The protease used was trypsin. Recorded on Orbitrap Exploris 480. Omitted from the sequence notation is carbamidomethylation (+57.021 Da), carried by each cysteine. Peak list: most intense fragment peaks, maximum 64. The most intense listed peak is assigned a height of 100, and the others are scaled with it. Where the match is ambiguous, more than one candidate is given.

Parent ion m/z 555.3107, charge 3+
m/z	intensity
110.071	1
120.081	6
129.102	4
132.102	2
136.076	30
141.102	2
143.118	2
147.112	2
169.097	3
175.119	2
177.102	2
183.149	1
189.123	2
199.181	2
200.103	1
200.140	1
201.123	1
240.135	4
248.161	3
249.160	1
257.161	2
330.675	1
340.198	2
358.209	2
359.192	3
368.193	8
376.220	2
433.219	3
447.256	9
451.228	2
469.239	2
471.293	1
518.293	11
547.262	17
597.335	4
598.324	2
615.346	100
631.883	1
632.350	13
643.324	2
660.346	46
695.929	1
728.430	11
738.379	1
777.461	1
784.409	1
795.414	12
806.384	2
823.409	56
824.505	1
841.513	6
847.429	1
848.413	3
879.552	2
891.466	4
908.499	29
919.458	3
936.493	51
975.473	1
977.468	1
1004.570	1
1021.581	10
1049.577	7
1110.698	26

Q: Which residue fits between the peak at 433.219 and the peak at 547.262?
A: The separation is 114.043, consistent with asparagine (N) at residue mass 114.043.

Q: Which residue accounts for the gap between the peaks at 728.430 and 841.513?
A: The two peaks differ by 113.083; this matches leucine or isoleucine (L/I), residue mass 113.084.

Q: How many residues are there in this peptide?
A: Its length is 14 residues.

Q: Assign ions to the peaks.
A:
147.11 y1 +K
248.16 y2 +T
376.22 y3 +Q
447.26 y4 +A
518.29 y5 +A
615.35 y6 +P
728.43 y7 +L
841.51 y8 +L
1004.57 y9 +Y
433.22 b3 +RFE
547.26 b4 +N
660.35 b5 +L
330.68 b5^2
823.41 b6 +Y
936.49 b7 +L
1049.58 b8 +L
129.10 y1-H2O
358.21 y3-H2O
359.19 y3-NH3
597.34 y6-H2O
598.32 y6-NH3
643.32 b5-NH3
806.38 b6-NH3
919.46 b7-NH3
632.35 a5
795.41 a6
908.50 a7
1021.58 a8
141.10 int(PA-CO)
169.10 int(PA)
200.10 int(AQ)
240.14 int(PAA)
368.19 int(PAAQ)
469.24 int(PAAQT)
120.08 imm F
136.08 imm Y

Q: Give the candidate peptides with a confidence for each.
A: RFENLYLLPAAQTK, 99%